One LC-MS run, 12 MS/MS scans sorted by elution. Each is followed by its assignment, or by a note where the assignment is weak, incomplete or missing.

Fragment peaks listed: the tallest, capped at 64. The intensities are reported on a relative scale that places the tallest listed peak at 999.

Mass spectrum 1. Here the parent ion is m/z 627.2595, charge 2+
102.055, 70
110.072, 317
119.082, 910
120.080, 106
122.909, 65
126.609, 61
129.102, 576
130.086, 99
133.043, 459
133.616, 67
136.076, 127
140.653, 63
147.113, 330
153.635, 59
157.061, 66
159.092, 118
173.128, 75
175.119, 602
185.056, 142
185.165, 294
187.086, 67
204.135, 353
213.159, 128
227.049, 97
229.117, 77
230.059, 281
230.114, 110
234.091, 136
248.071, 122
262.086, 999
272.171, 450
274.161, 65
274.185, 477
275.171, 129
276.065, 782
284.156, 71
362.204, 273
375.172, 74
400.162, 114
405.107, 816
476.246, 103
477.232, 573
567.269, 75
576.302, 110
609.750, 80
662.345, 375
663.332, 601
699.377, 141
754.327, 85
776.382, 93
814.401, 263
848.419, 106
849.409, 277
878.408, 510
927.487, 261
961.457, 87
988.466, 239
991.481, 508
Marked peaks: 102.06: immonium E; 129.10: y1-H2O+; 130.09: y1-NH3+; 133.04: a1+; 147.11: y1+; 159.09: immonium W; 204.14: y2+; 230.11: y5-H2O++; 248.07: a2+; 275.17: y3+; 276.07: b2+; 362.20: y4+; 405.11: b3+; 477.23: y5+; 576.30: y6+; 663.33: y7+; 849.41: y8+
Candidate peptides:
  C[+57.0215]DEWSVN[+0.9840]SAGK [very high]

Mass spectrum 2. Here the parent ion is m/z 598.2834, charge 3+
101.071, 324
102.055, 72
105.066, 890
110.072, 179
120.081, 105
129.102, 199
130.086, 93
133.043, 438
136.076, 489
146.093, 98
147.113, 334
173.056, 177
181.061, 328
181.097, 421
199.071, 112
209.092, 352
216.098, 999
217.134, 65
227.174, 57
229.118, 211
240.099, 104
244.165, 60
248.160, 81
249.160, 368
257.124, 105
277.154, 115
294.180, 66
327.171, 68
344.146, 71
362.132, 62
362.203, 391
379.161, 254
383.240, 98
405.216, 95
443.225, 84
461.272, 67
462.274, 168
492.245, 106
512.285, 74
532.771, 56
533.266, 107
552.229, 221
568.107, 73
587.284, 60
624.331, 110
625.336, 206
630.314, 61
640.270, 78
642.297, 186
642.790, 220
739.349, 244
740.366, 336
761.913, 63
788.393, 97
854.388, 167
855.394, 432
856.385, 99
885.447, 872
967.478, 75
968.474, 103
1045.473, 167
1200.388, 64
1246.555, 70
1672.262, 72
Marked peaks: 101.07: immonium Q; 102.06: immonium E; 110.07: immonium H; 120.08: immonium F; 129.10: y1-H2O+; 130.09: y1-NH3+; 133.04: immonium C(cam); 136.08: immonium Y; 147.11: y1+; 199.07: b2-NH3+; 216.10: b2+; 362.13: b3-NH3+; 379.16: b3+; 383.24: y3+; 405.22: int QYL; 443.23: y7++; 492.25: b4+; 512.29: y4+; 640.27: int PFEEH; 642.30: y10-H2O++; 642.79: y10-NH3++; 788.39: y6+; 885.45: y7+; 1045.47: y8+
Candidate peptides:
  SQYLQQC[+57.0215]PFEEHVK [very high]

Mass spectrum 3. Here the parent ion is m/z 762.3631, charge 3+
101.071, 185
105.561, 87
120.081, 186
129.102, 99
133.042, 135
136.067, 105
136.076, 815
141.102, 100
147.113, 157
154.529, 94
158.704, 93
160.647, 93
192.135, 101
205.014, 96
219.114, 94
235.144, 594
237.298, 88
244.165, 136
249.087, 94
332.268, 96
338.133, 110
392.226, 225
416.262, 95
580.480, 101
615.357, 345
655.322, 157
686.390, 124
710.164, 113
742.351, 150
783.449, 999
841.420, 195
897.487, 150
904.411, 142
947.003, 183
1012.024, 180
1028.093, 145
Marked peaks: 101.07: immonium Q; 133.04: immonium C(cam); 392.23: y7++; 416.26: y3+; 615.36: y5+; 655.32: b5+; 686.39: y6+; 742.35: b6+; 783.45: y7+; 841.42: b7+; 897.49: y8+
Candidate peptides:
  C[+39.9949]REILSVDC[+57.0215]SANNPAQAQLR [very low]

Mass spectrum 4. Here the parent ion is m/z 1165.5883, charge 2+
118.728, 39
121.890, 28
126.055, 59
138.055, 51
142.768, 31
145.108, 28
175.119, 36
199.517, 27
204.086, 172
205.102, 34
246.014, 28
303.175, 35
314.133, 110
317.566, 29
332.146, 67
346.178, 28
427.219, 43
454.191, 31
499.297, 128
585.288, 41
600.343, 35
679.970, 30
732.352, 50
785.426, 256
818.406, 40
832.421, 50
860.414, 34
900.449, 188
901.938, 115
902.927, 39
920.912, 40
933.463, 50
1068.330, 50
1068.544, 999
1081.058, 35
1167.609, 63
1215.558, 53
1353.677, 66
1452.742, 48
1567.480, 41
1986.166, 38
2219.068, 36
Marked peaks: 175.12: y1+; 303.18: y2+; 314.13: b3-H2O+; 332.15: b3+; 427.22: b4-H2O+; 499.30: y4+; 585.29: b6-H2O+; 600.34: y5+; 732.35: b7-H2O+; 785.43: y7+; 860.41: b8-H2O+; 900.45: y8+; 1068.54: y10+; 1167.61: y11+; 1353.68: y13+; 1452.74: y14+
Candidate peptides:
  TETITGFQVDAVPAN[+0.9840]GQTPVQR [very high]

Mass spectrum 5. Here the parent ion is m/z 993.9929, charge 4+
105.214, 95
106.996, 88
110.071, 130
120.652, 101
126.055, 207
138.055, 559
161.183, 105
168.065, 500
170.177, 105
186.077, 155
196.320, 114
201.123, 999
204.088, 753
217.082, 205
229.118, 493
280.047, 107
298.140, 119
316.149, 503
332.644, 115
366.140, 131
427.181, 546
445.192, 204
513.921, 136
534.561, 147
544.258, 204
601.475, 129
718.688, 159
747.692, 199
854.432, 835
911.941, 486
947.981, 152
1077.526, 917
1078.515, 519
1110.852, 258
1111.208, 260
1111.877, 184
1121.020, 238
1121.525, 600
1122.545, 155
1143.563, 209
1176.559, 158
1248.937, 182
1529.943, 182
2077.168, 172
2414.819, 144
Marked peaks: 110.07: immonium H; 201.12: a2+; 217.08: int SE; 229.12: b2+; 298.14: b3-H2O+; 316.15: b3+; 427.18: b4-H2O+; 445.19: b4+; 544.26: b5+; 718.69: y20+++; 747.69: y21+++; 854.43: y16++; 911.94: y17++; 1077.53: y20++; 1143.56: y32+++
Candidate peptides:
  DISEVVTPRFLC[+57.0215]TGGVSPYADPNTC[+57.0215]RGDSGGPLIVHK at M+1 [low]

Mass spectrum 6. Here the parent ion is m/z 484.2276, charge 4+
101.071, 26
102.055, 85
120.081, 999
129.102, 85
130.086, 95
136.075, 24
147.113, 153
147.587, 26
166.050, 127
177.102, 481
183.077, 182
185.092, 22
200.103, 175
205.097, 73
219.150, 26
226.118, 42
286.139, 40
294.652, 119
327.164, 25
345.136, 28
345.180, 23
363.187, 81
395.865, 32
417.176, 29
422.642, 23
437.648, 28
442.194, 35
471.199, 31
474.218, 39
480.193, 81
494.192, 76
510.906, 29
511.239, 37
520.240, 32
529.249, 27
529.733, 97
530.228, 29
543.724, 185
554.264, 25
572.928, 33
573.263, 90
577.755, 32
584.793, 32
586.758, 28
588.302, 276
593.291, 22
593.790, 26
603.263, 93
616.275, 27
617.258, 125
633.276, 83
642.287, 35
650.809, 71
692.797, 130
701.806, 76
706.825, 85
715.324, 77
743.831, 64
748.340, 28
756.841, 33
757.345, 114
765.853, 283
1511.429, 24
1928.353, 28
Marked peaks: 101.07: immonium Q; 102.06: immonium E; 120.08: immonium F; 129.10: y1-H2O+; 130.09: y1-NH3+; 147.11: y1+; 177.10: int GF-CO; 183.08: b2-NH3+; 200.10: b2+; 205.10: int GF; 226.12: int PQ; 286.14: y5-NH3++; 294.65: y5++; 327.16: int PQT; 345.18: y3-H2O+; 363.19: y3+; 442.19: int PQTD; 474.22: y4-NH3+; 588.30: y5+; 616.28: b6-H2O+; 617.26: b6-NH3+; 650.81: y11++; 715.32: y12++; 756.84: y13-H2O++; 757.35: y13-NH3++; 765.85: y13++
Candidate peptides:
  AQGFTEDSIVFLPQTDK + a calcium ion in place of two protons (+37.947 Da) (site open) [low]

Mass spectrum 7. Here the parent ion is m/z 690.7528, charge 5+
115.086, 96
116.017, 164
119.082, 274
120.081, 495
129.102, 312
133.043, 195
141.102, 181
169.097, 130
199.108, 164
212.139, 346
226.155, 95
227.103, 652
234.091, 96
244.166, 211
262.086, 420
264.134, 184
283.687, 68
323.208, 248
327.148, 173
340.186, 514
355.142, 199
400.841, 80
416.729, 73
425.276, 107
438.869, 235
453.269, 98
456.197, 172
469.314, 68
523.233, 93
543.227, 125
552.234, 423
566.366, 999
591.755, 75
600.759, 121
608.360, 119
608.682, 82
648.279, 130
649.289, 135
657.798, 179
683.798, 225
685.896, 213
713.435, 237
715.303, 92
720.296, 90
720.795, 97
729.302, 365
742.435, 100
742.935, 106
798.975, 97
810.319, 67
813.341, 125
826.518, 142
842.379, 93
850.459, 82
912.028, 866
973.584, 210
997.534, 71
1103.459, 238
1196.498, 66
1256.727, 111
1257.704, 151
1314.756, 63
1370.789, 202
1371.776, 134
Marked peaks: 120.08: immonium F; 129.10: y1-H2O+; 133.04: immonium C(cam); 141.10: int PA-CO; 169.10: int PA; 199.11: int PT; 226.16: y2-H2O+; 227.10: int PE; 234.09: a2+; 244.17: y2+; 262.09: b2+; 283.69: y5++; 323.21: int KPP; 340.19: int PEL; 355.14: int C[+57.0215]PP; 453.27: int PELL; 469.31: y4+; 523.23: int PPC[+57.0215]PA; 543.23: b11-H2O++; 552.23: b11++; 566.37: y5+; 591.76: b12-H2O++; 600.76: b12++; 608.36: y17+++; 648.28: b7+; 649.29: b13++; 685.90: y13++; 713.44: y6+; 720.30: b14-H2O++; 720.80: b14-NH3++; 729.30: b14++; 742.44: y14++; 742.94: y14++ iso1; 798.98: y15++; 813.34: b16++; 826.52: y7+; 842.38: b9+; 912.03: y17++; 973.58: y8+; 1103.46: b11+; 1256.73: y11+; 1370.79: y13+
Candidate peptides:
  TC[+57.0215]GGGSKPPTC[+57.0215]PPC[+57.0215]PAPELLGGPSVFLFPPKPK at M+2 [very high]

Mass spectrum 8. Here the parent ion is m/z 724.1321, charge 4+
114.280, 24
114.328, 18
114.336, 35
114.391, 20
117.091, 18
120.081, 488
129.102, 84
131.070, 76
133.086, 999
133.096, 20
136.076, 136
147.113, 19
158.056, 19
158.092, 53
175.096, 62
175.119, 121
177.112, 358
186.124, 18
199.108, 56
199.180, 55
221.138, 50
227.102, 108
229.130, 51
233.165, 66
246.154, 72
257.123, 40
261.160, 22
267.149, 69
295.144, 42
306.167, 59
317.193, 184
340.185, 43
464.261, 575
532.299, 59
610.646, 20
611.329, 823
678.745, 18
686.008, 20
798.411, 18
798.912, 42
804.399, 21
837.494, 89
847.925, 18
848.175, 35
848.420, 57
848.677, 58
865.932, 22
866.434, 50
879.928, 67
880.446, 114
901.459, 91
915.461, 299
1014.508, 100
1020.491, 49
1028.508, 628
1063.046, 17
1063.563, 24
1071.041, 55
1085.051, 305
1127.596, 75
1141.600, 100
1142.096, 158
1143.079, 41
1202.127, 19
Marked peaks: 120.08: immonium F; 136.08: immonium Y; 158.09: y1-NH3+; 175.12: y1+; 199.11: int PE-CO; 227.10: int PE; 229.13: y2-NH3+; 233.17: int LF-CO; 246.15: y2+; 261.16: int LF; 267.15: int FF-CO; 295.14: int FF; 306.17: y5++; 317.19: y3+; 340.19: int PEL; 464.26: y4+; 532.30: y9++; 610.65: b14+++; 611.33: y5+; 686.01: b16+++; 798.41: b12++; 798.91: b12++ iso1; 837.49: y7+; 879.93: b13++; 915.46: b14++; 1028.51: b16++; 1085.05: b17++; 1141.60: b18++; 1142.10: b18++ iso1
Candidate peptides:
  YLYEVARRHPYFYAPELLFFAAR at M+1 [high]

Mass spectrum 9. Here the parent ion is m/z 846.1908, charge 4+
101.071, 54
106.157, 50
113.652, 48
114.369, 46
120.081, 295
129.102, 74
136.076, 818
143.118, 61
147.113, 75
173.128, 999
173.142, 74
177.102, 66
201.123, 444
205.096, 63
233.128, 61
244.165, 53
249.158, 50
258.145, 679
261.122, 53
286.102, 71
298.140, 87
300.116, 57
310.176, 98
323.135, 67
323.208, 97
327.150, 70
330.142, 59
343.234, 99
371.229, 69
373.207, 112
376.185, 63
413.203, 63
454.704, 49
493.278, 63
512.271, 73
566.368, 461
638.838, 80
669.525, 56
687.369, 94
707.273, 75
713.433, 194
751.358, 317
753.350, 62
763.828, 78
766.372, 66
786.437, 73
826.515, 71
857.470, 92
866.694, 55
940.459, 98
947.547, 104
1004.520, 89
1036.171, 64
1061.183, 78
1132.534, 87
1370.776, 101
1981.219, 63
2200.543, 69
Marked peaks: 120.08: immonium F; 129.10: y1-H2O+; 147.11: y1+; 173.13: a2+; 201.12: b2+; 244.17: y2+; 258.15: b3+; 298.14: int PAE; 323.21: int PPK; 343.23: a4+; 371.23: b4+; 566.37: y5+; 713.43: y6+; 826.52: y7+; 947.55: y18++; 1132.53: b10+; 1370.78: y13+
Candidate peptides:
  TVGLPC[+57.0215]RSTC[+57.0215]PPC[+57.0215]PAELLGGPSVFLFPPKPK at M+2 [high]

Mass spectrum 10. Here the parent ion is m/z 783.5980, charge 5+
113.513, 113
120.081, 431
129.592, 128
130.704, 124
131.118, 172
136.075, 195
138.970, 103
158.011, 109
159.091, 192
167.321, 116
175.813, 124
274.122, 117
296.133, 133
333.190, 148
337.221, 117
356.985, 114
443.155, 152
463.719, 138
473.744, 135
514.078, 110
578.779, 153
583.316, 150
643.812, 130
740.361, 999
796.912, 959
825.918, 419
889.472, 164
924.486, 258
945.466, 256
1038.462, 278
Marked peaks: 120.08: immonium F; 159.09: immonium W; 296.13: b3+; 333.19: y2+; 740.36: b14++; 796.91: b15++; 825.92: y13++; 945.47: y7+
Candidate peptides:
  ASHLGLARSNLDEDIIAEENIVSRSEFPESWLWK at M+2 [low]

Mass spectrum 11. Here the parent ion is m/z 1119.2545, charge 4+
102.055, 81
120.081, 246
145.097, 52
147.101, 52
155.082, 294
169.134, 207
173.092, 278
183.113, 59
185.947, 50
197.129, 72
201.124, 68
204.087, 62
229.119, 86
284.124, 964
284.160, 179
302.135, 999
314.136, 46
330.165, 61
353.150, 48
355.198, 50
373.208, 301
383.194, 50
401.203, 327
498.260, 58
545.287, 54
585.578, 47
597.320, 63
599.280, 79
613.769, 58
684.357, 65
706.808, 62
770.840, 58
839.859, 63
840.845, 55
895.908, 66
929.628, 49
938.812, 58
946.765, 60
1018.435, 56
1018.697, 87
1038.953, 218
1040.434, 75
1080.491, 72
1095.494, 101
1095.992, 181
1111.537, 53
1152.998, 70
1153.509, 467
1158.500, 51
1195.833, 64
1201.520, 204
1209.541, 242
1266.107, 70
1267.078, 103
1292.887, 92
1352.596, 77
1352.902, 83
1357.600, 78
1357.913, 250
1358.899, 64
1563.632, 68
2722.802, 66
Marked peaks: 102.06: immonium E; 120.08: immonium F; 145.10: a2+; 155.08: b2-H2O+; 169.13: int VP-CO; 173.09: b2+; 197.13: int VP; 201.12: int EV-CO; 229.12: int EV; 284.12: b3-H2O+; 284.16: int PVS; 302.14: b3+; 330.17: int TEV; 373.21: a4+; 383.19: b4-H2O+; 401.20: b4+; 498.26: b5+; 597.32: b6+; 599.28: int PVSWE; 613.77: y10++; 684.36: b7+; 706.81: y11++; 770.84: y12++; 895.91: y14++; 946.77: y23+++; 1038.95: y17++; 1095.49: y18++; 1095.99: y18++ iso1; 1153.00: y19++; 1153.51: y19++ iso1; 1209.54: y20++; 1266.11: y21++; 1357.60: y34+++
Candidate peptides:
  ATEVPVSWESFNNGDC[+57.0215]FILDLGNDIHQWC[+57.0215]GSNSNRFER at M+3 [moderate]
  ATEVPVSWESFNN[+0.9840]GDC[+57.0215]FILDLGNDIHQWC[+57.0215]GSNSNRFER at M+2 [very low]
The extra dalton could be deamidation or an isotope peak.

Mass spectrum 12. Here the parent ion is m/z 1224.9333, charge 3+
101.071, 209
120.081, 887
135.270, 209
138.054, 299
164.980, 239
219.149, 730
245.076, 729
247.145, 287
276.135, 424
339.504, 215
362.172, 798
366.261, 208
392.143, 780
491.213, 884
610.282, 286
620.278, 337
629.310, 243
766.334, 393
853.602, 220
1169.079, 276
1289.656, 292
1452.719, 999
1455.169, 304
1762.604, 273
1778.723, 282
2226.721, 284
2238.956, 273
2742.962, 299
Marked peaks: 101.07: immonium Q; 120.08: immonium F; 219.15: a2+; 245.08: int DE; 247.15: b2+; 276.14: int FQ; 362.17: b3+; 392.14: int FDE; 491.21: b4+; 620.28: b5-H2O+; 766.33: b6+; 1169.08: y19++; 1452.72: y24++
Candidate peptides:
  VFDEFQPLVEEPQNLVKQNC[+57.0215]ELFEQLGEYK at M+3 [low]

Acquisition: Sample organism: Macaca mulatta. Digestion of the proteins employed trypsin. How were the spectra acquired? On Q Exactive, using HCD.